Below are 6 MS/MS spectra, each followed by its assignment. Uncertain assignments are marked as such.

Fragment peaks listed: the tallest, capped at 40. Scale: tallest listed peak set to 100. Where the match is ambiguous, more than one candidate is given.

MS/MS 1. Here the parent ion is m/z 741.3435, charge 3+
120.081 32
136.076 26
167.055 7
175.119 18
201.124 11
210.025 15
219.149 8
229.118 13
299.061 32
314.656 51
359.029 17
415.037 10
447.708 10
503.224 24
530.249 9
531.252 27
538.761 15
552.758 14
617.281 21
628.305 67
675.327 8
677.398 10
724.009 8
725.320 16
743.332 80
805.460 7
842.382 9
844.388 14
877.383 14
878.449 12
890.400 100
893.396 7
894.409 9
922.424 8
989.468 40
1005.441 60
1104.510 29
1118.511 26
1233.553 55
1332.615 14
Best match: YGGLHFSDQVEVFS(+27.99)PPGSDR
ID confidence: good, 90%
Error: +0.5 ppm
Matched intensity: 78%
Residues whose order the peaks leave open: Y1-F6, S7-D8, P16-D19
Ions assigned: 175.119 y1 +R; 531.252 y5; 628.305 y6 +P; 314.656 y6++; 743.332 y7 +S(+27.99); 890.400 y8 +F; 989.468 y9 +V; 1118.511 y10 +E; 675.327 b6; 877.383 b8 +SD; 1005.441 b9 +Q; 503.224 b9++; 1104.510 b10 +V; 552.758 b10++; 1233.553 b11 +E; 617.281 b11++; 1332.615 b12 +V; 725.320 y7-H2O; 201.124 int(VE-CO); 229.118 int(VE); 120.081 imm(F); 136.076 imm(Y)

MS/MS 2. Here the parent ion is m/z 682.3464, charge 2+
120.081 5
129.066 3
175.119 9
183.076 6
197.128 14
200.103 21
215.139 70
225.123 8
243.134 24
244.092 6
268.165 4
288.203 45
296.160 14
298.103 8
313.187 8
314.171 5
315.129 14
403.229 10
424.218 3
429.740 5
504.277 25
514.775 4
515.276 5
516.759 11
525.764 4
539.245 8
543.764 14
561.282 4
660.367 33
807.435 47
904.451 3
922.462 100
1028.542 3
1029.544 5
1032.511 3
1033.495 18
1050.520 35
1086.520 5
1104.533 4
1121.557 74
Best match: EIAQDFK(+27.99)TDLR
ID confidence: good, 90%
Error: +0.2 ppm
Matched intensity: 89%
Residues whose order the peaks leave open: E1-I2
Ions assigned: 175.119 y1 +R; 288.203 y2 +L; 403.229 y3 +D; 504.277 y4 +T; 660.367 y5 +K(+27.99); 807.435 y6 +F; 922.462 y7 +D; 1050.520 y8 +Q; 525.764 y8++; 1121.557 y9 +A; 561.282 y9++; 243.134 b2 +EI; 314.171 b3 +A; 904.451 y7-H2O; 1032.511 y8-H2O; 1033.495 y8-NH3; 516.759 y8-H2O++; 1104.533 y9-NH3; 225.123 b2-H2O; 296.160 b3-H2O; 424.218 b4-H2O; 539.245 b5-H2O; 215.139 a2; 200.103 int(AQ); 244.092 int(QD); 313.187 int(IAQ); 315.129 int(AQD); 120.081 imm(F)

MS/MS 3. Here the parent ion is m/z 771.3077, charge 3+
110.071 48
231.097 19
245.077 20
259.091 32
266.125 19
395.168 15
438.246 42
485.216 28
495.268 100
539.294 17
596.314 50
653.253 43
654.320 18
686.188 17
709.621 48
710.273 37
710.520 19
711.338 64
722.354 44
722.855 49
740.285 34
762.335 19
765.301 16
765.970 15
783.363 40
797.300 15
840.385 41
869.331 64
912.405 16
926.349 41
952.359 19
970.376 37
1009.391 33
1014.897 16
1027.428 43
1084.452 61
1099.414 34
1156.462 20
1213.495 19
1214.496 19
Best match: HQEEESETEE(+57.02)DEEDTPGHK
ID confidence: speculative, 25%
Competing matches: HQEEESETEEDEEDTPGH(+57.02)K [speculative, 20%]; HQEEESETEED(+57.02)EEDTPGHK [speculative, 15%]; another sequence or form [tentative, 40%]
Ions assigned (top candidate): 438.246 y4; 539.294 y5 +T; 654.320 y6 +D; 783.363 y7 +E; 912.405 y8 +E; 1027.428 y9 +D; 1213.495 y10 +E(+57.02); 266.125 b2 +HQ; 395.168 b3 +E; 653.253 b5 +EE; 740.285 b6 +S; 869.331 b7 +E; 970.376 b8 +T; 1099.414 b9 +E; 1014.897 y17-H2O++; 952.359 b8-H2O; 765.301 prec-H2O+++; 1156.462 prec++; 231.097 int(ET); 245.077 int(DE); 259.091 int(EE); 110.071 imm(H); 1214.496 y10 iso1

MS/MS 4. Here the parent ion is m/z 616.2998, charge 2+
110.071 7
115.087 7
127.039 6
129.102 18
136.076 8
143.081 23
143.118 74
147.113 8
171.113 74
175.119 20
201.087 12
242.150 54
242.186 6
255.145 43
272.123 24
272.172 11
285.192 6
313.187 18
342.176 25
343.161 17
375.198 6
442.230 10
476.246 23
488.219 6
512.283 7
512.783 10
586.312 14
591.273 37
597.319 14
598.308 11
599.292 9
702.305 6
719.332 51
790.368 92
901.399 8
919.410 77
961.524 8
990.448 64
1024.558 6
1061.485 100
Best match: AVAAEAQDTAT(+27.99)R
ID confidence: fair, 80%
Competing matches: AVAAEAQDT(+27.99)ATR [speculative, 10%]
Ions assigned (top candidate): 175.119 y1 +R; 375.198 y3 +AT(+27.99); 476.246 y4 +T; 591.273 y5 +D; 719.332 y6 +Q; 790.368 y7 +A; 919.410 y8 +E; 990.448 y9 +A; 1061.485 y10 +A; 171.113 b2 +AV; 242.150 b3 +A; 313.187 b4 +A; 442.230 b5 +E; 702.305 y6-NH3; 901.399 y8-H2O; 143.118 a2; 285.192 a4; 115.087 int(AA-CO); 143.081 int(AA); 201.087 int(AE); 272.123 int(AAE); 343.161 int(AAEA)

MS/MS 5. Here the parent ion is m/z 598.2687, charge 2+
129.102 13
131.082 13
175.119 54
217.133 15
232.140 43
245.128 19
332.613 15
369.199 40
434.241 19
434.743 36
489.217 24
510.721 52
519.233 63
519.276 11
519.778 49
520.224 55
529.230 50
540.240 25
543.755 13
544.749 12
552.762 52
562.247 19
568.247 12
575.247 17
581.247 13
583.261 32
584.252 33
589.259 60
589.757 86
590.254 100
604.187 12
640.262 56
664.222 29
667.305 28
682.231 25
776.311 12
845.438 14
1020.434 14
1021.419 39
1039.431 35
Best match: SAPFIEC(+57.02)HGR with a sodium ion in place of a proton (+21.982 Da) (unlocalised)
ID confidence: good, 90%
Ions assigned: 175.119 y1 +R; 232.140 y2 +G; 369.199 y3 +H; 529.230 y4 +C(+57.02); 519.233 y8++; 667.305 b6; 1021.419 b9 +C(+57.02)HG; 776.311 y6-NH3; 1020.434 y8-NH3; 510.721 y8-NH3++; 131.082 a2; 589.259 prec-H2O++; 589.757 prec-NH3++; 217.133 int(PF-CO); 245.128 int(PF); 590.254 prec-NH3++ iso1

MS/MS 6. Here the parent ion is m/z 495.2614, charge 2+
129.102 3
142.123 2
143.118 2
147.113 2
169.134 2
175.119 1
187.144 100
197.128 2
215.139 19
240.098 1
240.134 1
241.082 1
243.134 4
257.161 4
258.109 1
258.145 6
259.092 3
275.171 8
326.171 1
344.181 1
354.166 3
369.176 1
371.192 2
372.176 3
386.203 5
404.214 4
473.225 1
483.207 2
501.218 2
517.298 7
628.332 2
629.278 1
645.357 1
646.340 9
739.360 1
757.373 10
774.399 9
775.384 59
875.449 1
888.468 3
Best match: TIEELQ(+0.98)QK
ID confidence: firm, 99%
Error: +0.6 ppm
Matched intensity: 91%
Residues whose order the peaks leave open: none
Ions assigned: 147.113 y1 +K; 275.171 y2 +Q; 404.214 y3 +Q(+0.98); 517.298 y4 +L; 646.340 y5 +E; 775.384 y6 +E; 888.468 y7 +I; 215.139 b2 +TI; 344.181 b3 +E; 473.225 b4 +E; 129.102 y1-H2O; 257.161 y2-H2O; 258.145 y2-NH3; 386.203 y3-H2O; 628.332 y5-H2O; 757.373 y6-H2O; 197.128 b2-H2O; 326.171 b3-H2O; 187.144 a2; 241.082 int(EE-H2O); 243.134 int(IE); 258.109 int(Q(+0.98)Q); 259.092 int(EE); 354.166 int(IEE-H2O); 371.192 int(LQ(+0.98)Q); 372.176 int(IEE); 501.218 int(EELQ(+0.98))

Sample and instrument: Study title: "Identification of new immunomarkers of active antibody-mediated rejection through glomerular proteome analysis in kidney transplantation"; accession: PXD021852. Source species: Homo sapiens. Digest: trypsin. Instrument = Orbitrap Fusion Lumos.